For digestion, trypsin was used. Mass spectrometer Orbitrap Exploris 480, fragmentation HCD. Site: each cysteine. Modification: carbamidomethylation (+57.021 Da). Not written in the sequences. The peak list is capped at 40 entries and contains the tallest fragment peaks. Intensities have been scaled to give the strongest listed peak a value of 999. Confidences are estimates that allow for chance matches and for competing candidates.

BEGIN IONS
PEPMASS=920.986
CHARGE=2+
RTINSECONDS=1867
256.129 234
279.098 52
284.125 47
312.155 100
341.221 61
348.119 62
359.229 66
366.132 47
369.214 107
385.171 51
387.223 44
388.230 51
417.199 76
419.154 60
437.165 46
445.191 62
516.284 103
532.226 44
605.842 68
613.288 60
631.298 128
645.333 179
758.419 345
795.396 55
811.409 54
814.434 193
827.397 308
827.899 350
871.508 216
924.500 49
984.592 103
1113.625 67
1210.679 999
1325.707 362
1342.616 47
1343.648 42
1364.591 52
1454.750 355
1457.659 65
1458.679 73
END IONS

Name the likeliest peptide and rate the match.
VSSIEDPELILEQNVR, probability 0.99

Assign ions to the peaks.
m/z 1210.679: y10
m/z 1325.707: b12
m/z 1454.750: y12
m/z 758.419: y6
m/z 256.129: b3-H2O
m/z 871.508: y7
m/z 645.333: y5
m/z 631.298: b6
m/z 369.214: b4-H2O
m/z 516.284: y4
m/z 984.592: y8
m/z 417.199: internal-SSIE
m/z 605.842: y10 2+
m/z 1113.625: y9
m/z 359.229: a4
m/z 445.191: internal-SIED
m/z 613.288: b6-H2O
m/z 388.230: y3
m/z 387.223: b4

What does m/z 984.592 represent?
The identity of the m/z 984.592 peak is y8: the last 8 residues (LILEQNVR), charge 1+.

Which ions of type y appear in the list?
y3, y4, y5, y6, y7, y8, y9, y10 and y12.